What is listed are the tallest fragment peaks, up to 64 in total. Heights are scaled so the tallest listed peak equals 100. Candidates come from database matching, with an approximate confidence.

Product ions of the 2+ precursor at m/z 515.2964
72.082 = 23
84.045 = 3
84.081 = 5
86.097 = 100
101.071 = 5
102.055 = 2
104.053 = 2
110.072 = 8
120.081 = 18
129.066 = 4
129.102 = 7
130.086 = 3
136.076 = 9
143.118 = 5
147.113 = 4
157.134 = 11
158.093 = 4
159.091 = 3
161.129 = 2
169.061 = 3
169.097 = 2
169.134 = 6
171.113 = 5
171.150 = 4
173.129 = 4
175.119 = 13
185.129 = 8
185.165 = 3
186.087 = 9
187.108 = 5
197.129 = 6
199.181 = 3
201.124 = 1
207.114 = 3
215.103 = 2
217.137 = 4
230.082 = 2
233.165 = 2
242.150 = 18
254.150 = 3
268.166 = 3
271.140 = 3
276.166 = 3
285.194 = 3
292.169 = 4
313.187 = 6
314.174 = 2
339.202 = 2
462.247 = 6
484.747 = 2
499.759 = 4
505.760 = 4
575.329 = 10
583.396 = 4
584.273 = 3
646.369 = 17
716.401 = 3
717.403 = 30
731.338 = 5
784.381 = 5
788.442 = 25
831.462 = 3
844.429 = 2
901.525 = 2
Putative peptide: GALAAALWTR [0.99]
Elemental formula: C47H76N14O12 | Calculated mass: 1028.5767 Da | Share of listed intensity explained: 57% | Backbone bonds with an ion: 8 of 9 | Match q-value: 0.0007 | Observed mass: 1028.578 Da | Order taken from the database: G1-A2
Peak labels: 86.097 (imm(L/I)), 101.071 (a2), 129.066 (b2), 157.134 (internal-AL-CO), 158.093 (y1-NH3), 159.091 (imm(W)), 175.119 (y1), 185.129 (internal-AL), 242.150 (b3), 276.166 (y2), 285.194 (a4), 313.187 (b4), 462.247 (y3), 575.329 (y4), 646.369 (y5), 717.403 (y6), 788.442 (y7), 901.525 (y8)

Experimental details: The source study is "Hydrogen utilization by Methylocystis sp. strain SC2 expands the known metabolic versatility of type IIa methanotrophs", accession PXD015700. The sample was sourced from Methylocystis hydrogenophila. Recorded for this sample: strain: SC2; material: cells. The proteins had been digested by trypsin. Instrument for these spectra: Q Exactive.